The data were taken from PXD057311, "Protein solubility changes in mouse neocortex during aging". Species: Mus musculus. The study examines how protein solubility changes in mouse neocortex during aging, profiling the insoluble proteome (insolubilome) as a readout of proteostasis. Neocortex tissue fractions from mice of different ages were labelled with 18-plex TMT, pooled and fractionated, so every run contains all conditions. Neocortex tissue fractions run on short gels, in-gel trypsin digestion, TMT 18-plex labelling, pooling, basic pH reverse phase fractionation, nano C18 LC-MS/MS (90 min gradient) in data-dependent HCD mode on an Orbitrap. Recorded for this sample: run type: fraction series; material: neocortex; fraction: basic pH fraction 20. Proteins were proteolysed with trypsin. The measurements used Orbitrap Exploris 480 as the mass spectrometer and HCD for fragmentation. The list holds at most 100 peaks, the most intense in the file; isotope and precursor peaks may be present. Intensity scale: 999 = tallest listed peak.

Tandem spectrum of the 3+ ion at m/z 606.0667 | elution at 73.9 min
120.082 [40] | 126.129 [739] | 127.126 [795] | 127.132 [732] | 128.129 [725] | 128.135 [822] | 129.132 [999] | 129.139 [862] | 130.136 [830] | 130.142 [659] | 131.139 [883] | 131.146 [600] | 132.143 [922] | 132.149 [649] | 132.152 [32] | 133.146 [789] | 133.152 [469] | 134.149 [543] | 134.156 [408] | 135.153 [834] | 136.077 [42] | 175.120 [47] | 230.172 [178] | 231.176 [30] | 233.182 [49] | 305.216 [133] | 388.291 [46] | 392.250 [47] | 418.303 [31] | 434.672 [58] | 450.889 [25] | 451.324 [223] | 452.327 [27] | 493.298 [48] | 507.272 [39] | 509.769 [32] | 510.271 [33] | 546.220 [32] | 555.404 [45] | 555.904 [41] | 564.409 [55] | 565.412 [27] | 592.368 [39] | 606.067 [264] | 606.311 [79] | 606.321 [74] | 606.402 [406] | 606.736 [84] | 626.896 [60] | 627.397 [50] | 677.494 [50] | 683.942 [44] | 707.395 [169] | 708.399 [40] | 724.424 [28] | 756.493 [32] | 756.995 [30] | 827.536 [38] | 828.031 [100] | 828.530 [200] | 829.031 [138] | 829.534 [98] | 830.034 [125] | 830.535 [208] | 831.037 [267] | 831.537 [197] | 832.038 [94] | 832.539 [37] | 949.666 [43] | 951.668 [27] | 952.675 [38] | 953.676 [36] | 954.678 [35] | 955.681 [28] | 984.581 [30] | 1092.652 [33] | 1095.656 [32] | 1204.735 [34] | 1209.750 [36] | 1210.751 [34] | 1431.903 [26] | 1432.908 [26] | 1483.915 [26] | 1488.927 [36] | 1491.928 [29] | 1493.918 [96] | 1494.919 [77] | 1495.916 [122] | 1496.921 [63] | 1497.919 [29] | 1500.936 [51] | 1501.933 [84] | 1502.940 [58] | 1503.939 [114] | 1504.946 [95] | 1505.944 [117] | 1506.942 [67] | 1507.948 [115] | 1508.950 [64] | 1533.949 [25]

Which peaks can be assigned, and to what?
451.32 y1, 564.41 y2, 677.49 y3, 555.40 y4++, 392.25 b1, 493.30 b2, 592.37 b3, 707.40 b4, 626.90 b6++, 606.07 precursor+++, 305.22 whole tag, 126.13 tag reporter, 127.13 tag reporter, 127.13 tag reporter, 128.13 tag reporter, 128.14 tag reporter, 129.13 tag reporter, 129.14 tag reporter, 130.14 tag reporter, 130.14 tag reporter, 131.14 tag reporter, 131.15 tag reporter, 132.14 tag reporter, 132.15 tag reporter, 132.15 tag reporter, 133.15 tag reporter, 133.15 tag reporter, 134.15 tag reporter, 134.16 tag reporter, 135.15 tag reporter, 452.33 y1 isotope, 555.90 y4++ isotope, 565.41 y2 isotope, 606.40 precursor+++ isotope, 606.74 precursor+++ 2nd isotope, 627.40 b6++ isotope, 708.40 b4 isotope

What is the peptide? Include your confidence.
[TMTpro]-STVDK[TMTpro]LIK[TMTpro]
ID confidence: very high, 99%